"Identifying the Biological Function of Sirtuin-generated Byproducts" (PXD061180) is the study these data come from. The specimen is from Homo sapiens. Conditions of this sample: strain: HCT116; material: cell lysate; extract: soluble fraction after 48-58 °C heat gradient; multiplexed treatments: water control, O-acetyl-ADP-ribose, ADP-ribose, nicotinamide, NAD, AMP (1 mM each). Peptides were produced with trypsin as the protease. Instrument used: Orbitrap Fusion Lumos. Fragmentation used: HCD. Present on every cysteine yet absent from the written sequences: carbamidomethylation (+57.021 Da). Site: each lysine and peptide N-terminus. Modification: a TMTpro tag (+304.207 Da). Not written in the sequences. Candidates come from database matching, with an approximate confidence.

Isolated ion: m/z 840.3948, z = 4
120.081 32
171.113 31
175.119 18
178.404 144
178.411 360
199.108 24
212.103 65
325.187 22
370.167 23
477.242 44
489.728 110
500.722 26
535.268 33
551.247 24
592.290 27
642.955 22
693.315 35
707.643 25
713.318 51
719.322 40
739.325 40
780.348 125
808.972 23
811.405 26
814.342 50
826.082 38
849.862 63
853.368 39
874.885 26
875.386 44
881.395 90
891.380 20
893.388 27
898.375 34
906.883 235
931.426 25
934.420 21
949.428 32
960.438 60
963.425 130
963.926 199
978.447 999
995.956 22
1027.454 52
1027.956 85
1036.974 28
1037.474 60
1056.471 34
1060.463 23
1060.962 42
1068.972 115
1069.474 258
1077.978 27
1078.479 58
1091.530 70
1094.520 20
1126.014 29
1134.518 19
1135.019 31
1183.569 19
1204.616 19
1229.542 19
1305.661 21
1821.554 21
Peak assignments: {"175.119": "y1 +R", "477.242": "y4 +TNS", "693.315": "y6 +SE", "780.348": "y7 +S", "881.395": "y8 +T", "978.447": "y9 +P", "489.728": "y9++", "1091.530": "y10 +I", "1204.616": "y11 +L", "1305.661": "y12 +T", "535.268": "b2 +DD", "592.290": "b3 +G", "739.325": "b4 +M[Oxidation]", "853.368": "b5 +N", "1229.542": "b8 +FTQ", "814.342": "b11++ +CHT", "849.862": "b12++ +A", "906.883": "b13++ +N", "963.425": "b14++ +I", "1027.454": "b15++ +Q", "1077.978": "b16++ +T", "1134.518": "b17++ +L", "960.438": "y9-H2O", "898.375": "b13-NH3++", "1068.972": "b16-H2O++", "1069.474": "b16-NH3++", "1126.014": "b17-NH3++", "171.113": "internal-PT-CO", "199.108": "internal-PT", "120.081": "F immonium", "963.926": "b14++ isotope", "1027.956": "b15++ isotope", "1078.479": "b16++ isotope", "1135.019": "b17++ isotope"}
Top candidate: DDGM[Oxidation]NFTQCHTANIQTLIPTSSETNSR (confidence 99%)
Formula: C131[13C]7H221N39[15N]2O52S2 | Precursor mass error: -0.8 ppm | Bonds covered: 18 of 26 | From protein: Outer kinetochore KNL1 complex subunit KNL1 (KNL1, Q8NG31) | Protein's organism: Homo sapiens | Neutral mass: 3357.550 Da | Order not fixed by the main ion series: D1-D2, F6-Q8, C9-T11, S22-E23, T24-S26